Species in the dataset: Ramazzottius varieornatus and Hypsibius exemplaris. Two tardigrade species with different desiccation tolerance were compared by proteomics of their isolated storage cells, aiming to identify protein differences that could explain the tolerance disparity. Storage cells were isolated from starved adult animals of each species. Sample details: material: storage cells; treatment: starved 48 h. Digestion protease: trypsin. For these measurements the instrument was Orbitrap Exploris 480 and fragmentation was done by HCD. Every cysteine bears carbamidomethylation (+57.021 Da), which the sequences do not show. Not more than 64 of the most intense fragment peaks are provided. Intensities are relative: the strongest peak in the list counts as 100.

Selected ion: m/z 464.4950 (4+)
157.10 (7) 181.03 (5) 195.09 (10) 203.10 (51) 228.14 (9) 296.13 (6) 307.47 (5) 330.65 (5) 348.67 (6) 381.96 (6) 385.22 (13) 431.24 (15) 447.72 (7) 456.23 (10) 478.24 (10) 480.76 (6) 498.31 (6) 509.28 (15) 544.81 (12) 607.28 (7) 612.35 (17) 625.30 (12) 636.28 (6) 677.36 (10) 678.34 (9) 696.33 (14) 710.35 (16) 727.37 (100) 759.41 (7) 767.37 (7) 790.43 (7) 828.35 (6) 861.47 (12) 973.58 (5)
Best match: GHTLSEAAAGVALGHQAHK (prob. 99%)
Theoretical neutral mass: 1853.9496 Da
Share of listed intensity explained: 33%
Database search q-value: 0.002
Taxon: Ramazzottius varieornatus
Order not shown by the fragments: G1-H2, L4-E6, L13-K19
Fragment annotation: 195.09 (b_2+), 228.14 (internal AGV), 296.13 (b_3+), 348.67 (b_7++), 431.24 (y_8++), 478.24 (b_5-H2O+), 480.76 (y_9++), 509.28 (y_10++), 544.81 (y_11++), 607.28 (b_6-H2O+), 625.30 (b_6+), 696.33 (b_7+), 767.37 (b_8+), 790.43 (y_7+), 861.47 (y_8+)